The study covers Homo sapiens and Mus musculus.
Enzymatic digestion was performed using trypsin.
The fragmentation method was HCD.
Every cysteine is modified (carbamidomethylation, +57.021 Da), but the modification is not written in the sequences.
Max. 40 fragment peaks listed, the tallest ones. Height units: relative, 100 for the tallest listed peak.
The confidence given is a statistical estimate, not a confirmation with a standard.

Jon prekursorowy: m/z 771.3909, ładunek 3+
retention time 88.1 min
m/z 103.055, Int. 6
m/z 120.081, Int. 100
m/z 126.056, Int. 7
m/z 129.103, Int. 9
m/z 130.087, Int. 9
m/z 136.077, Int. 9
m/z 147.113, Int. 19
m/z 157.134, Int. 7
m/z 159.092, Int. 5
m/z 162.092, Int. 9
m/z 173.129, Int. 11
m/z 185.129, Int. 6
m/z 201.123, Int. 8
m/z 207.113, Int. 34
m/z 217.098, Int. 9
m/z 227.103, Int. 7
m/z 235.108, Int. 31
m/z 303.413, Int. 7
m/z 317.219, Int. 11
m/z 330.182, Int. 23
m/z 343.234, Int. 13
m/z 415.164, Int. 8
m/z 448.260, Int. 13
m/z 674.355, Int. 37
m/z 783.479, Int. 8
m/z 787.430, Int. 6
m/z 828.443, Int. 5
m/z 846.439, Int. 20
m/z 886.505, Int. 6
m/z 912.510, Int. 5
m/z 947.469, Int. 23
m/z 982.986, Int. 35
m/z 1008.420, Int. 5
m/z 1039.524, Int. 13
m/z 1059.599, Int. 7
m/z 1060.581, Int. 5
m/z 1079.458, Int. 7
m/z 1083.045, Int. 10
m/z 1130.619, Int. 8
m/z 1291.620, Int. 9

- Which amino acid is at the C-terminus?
  K (lysine).

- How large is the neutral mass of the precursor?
  Neutral mass: 2311.151 Da; formula: (m/z − 1.00728) × 3.

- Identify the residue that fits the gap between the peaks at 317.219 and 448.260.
  It works out to 131.041, which fits methionine (M) (residue mass 131.040).

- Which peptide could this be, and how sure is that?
  FSIASDYRLEEDVLPEMGIK
Confidence in the match: 0.99

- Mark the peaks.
  120.081 (imm F); 129.103 (y1-H2O); 130.087 (y1-NH3); 136.077 (imm Y); 147.113 (y1); 157.134 (IA-CO internal); 173.129 (SI-CO internal); 185.129 (IA internal); 201.123 (SI internal); 207.113 (a2); 217.098 (b2-H2O); 227.103 (PE internal); 235.108 (b2); 317.219 (y3); 330.182 (b3-H2O); 415.164 (PEMG internal); 448.260 (y4); 674.355 (y6); 846.439 (y14 2+); 886.505 (y8); 947.469 (y16 2+); 982.986 (y17 2+); 1039.524 (y18 2+); 1083.045 (y19 2+)

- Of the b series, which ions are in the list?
  b2.